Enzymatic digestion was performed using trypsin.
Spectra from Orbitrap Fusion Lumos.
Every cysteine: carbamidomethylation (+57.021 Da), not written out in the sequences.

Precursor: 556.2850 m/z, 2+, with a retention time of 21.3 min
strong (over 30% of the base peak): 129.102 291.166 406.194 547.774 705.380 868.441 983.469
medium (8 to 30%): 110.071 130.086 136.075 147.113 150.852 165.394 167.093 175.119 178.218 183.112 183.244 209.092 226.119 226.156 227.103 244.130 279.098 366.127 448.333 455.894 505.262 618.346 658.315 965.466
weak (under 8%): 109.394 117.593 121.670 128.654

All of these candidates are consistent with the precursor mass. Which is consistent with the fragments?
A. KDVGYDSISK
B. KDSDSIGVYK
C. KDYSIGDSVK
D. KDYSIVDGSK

Answer: D
b and y ions matched in the spectrum: 5 for A, 5 for B, 8 for C and 10 for D.

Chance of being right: 99%
Peak labels:
m/z 147.113: y1 +K
m/z 291.166: y3 +GS
m/z 406.194: y4 +D
m/z 505.262: y5 +V
m/z 618.346: y6 +I
m/z 705.380: y7 +S
m/z 868.441: y8 +Y
m/z 983.469: y9 +D
m/z 244.130: b2 +KD
m/z 965.466: b9
m/z 129.102: y1-18
m/z 130.086: y1-17
m/z 226.119: b2-18
m/z 227.103: b2-17
m/z 547.774: prec-17(2+)
m/z 279.098: int. DY
m/z 366.127: int. DYS
m/z 136.075: immonium Y